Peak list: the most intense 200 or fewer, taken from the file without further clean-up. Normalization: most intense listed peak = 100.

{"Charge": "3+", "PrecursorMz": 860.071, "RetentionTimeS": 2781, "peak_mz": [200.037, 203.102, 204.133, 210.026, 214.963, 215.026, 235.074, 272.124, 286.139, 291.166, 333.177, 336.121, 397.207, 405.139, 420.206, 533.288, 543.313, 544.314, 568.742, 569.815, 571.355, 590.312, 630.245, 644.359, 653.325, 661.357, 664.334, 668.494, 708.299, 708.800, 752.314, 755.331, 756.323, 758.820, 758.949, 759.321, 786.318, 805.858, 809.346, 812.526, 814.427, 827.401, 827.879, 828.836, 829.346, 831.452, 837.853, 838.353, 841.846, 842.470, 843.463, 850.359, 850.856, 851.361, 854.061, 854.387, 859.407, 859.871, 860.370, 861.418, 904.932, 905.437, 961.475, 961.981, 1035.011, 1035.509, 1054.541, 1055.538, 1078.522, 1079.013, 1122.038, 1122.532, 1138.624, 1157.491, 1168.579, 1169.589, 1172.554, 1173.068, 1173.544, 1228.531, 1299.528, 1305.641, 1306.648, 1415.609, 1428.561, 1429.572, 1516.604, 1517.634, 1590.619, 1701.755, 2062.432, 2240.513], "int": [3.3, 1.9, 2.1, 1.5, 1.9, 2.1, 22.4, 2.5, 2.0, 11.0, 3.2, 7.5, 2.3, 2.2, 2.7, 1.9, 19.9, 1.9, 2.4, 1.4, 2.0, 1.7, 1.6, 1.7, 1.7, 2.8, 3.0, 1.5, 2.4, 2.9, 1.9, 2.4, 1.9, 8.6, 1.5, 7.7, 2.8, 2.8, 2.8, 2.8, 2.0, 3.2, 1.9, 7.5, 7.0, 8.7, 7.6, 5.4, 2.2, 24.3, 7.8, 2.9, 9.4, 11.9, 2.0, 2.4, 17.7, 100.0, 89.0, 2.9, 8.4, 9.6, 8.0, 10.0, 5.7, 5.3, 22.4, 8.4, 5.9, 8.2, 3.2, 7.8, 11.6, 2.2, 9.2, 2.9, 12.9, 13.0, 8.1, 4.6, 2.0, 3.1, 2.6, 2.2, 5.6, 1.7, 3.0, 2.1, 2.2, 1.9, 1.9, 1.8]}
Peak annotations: y3 +GEK = 333.177 | y5 +PL = 543.313 | y6 +T = 644.359 | y8 +PT = 842.470 | y10 +PD = 1054.541 | y11 +N = 1168.579 | y12 +H = 1305.641 | y12^2 = 653.325 | y17^2 = 904.932 | y18^2 +L = 961.475 | y19^2 +F = 1035.011 | y20^2 +S = 1078.522 | y21^2 +S = 1122.038 | y22^2 +T = 1172.554 | b2 +SM[+15.9949] = 235.074 | b3 +T = 336.121 | b3-64 = 272.124 | b4-18 = 405.139 | precursor-18^3 = 854.061 | internal-TT = 203.102 | internal-PTTP = 397.207 | y5 isotope = 544.314 | y17^2 isotope = 905.437 | y18^2 isotope = 961.981 | y19^2 isotope = 1035.509 | y10 isotope = 1055.538 | y21^2 isotope = 1122.532 | y11 isotope = 1169.589 | y12 isotope = 1306.648
Ranking:
* SM[+15.9949]TSSFLSSSEIHNPDPTTPLGEK, 99%
Modifications: oxidation on M2
Calculated monoisotopic mass: 2577.1905 Da
Share of listed intensity explained: 33%
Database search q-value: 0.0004
Observed mass: 2577.191 Da
Residues the ladder does not order: S1-M2, S8-I12, P15-D16, P17-T18, P20-L21, G22-K24

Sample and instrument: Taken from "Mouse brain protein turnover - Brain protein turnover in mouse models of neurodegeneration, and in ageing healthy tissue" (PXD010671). Source organism: Mus musculus. Recorded for this sample: medium: heavy lysine (13C6-lysine) diet. Proteins were proteolysed with trypsin. MS instrument: Q Exactive | fragmentation: HCD.